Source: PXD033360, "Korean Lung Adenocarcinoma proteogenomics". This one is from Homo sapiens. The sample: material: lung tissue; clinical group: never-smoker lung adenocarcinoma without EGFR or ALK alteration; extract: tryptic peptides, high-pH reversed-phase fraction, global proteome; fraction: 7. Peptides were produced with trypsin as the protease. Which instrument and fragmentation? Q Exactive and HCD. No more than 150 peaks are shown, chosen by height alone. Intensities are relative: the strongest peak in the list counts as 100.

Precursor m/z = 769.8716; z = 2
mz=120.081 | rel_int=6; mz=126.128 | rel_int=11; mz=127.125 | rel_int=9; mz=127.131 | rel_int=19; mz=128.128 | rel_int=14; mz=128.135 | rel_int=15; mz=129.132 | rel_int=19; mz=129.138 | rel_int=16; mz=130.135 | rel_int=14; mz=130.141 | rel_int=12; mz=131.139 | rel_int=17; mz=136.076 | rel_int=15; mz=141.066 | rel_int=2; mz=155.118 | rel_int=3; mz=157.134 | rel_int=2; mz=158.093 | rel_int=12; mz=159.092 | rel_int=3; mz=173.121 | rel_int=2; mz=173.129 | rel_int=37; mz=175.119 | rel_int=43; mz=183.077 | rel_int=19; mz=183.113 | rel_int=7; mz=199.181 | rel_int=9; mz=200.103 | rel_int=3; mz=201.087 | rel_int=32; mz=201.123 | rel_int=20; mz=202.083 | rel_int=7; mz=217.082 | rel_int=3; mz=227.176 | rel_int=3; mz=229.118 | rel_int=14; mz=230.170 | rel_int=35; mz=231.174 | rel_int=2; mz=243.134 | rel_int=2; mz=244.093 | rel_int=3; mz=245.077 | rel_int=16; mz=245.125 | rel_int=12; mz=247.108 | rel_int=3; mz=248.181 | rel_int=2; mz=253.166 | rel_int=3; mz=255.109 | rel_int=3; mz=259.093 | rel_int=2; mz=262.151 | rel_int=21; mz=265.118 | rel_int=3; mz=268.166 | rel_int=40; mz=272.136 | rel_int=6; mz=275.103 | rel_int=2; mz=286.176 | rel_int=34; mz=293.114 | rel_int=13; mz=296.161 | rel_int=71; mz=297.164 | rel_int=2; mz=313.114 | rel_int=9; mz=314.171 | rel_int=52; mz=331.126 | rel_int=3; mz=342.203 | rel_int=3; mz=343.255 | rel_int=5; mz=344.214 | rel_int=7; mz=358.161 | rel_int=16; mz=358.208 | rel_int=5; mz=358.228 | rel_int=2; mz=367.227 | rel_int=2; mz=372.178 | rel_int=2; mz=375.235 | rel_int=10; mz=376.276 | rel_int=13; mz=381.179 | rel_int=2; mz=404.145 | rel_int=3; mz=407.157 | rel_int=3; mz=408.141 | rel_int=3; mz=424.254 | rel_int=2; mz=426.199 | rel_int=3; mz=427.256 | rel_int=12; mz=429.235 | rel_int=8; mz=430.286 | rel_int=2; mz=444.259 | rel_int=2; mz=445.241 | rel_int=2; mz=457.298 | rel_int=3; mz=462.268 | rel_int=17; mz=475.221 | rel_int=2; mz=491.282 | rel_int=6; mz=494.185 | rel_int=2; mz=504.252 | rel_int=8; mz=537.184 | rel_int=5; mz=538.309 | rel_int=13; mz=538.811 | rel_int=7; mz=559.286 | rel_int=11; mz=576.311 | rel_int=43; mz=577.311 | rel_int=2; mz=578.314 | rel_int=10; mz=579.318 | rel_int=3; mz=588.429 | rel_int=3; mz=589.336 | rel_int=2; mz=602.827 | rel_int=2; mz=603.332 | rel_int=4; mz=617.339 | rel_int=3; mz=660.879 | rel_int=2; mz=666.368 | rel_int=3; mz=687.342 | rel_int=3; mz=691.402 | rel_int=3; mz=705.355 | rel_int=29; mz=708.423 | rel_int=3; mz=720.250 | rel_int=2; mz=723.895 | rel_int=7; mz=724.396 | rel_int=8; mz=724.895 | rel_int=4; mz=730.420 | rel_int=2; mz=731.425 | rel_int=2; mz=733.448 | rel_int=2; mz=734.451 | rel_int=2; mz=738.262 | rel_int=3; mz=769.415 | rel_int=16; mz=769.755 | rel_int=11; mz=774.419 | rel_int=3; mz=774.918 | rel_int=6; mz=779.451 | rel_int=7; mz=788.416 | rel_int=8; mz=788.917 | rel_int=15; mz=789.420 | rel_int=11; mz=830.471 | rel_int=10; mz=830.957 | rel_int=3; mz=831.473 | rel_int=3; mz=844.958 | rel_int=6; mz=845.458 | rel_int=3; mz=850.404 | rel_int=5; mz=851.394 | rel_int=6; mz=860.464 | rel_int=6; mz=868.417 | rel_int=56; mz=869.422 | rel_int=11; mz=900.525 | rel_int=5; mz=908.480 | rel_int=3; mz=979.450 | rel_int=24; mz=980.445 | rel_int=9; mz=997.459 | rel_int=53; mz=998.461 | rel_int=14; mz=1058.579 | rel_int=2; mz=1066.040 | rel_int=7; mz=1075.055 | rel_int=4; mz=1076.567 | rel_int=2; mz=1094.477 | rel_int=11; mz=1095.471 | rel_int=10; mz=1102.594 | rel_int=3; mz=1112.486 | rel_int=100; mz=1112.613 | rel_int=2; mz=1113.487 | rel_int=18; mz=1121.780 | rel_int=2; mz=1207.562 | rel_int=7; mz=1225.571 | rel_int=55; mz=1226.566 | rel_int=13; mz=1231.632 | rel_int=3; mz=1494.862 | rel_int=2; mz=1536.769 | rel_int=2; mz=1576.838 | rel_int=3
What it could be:
1) (+42.01)-ASILDEYENSLSR	99%
Mods: acetylation on the N-terminus; Intensity explained: 74%; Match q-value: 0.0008; Observed mass: 1537.729 Da
Explained peaks: 126.128 reporter, 127.125 reporter, 127.131 reporter, 128.128 reporter, 128.135 reporter, 129.132 reporter, 129.138 reporter, 130.135 reporter, 130.141 reporter, 131.139 reporter, 136.076 immonium Y, 158.093 y1-NH3, 173.129 int SI-CO, 175.119 y1, 183.077 b2-H2O, 183.113 int SI-H2O, 199.181 int IL-CO, 201.087 b2, 201.123 int SI, 202.083 int NS, 217.082 int DE-CO, 227.176 int IL, 229.118 int LD, 244.093 int EN, 245.077 int DE, 245.125 y2-NH3, 262.151 y2, 265.118 int EY-CO, 275.103 int EY-H2O, 286.176 a3, 293.114 int EY, 296.161 b3-H2O, 297.164 b3-H2O 13C, 313.114 int ENS-H2O, 314.171 b3, 331.126 int ENS, 342.203 int ILD, 358.161 int LDE, 358.208 y3-NH3, 375.235 y3, 407.157 int YEN, 408.141 int DEY, 426.199 y7-NH3^2, 427.256 b4, 429.235 int SILD, 444.259 y4-H2O, 445.241 y4-NH3, 462.268 y4, 494.185 int YENS, 537.184 int DEYE, 559.286 y5-NH3, 576.311 y5, 577.311 y5 13C, 687.342 y6-H2O, 705.355 y6, 850.404 y7-H2O, 851.394 y7-NH3, 868.417 y7, 869.422 y7 13C, 979.450 y8-H2O, 980.445 y8-H2O 13C, 997.459 y8, 998.461 y8 13C, 1094.477 y9-H2O, 1095.471 y9-H2O 13C, 1112.486 y9, 1113.487 y9 13C, 1207.562 y10-H2O, 1225.571 y10, 1226.566 y10 13C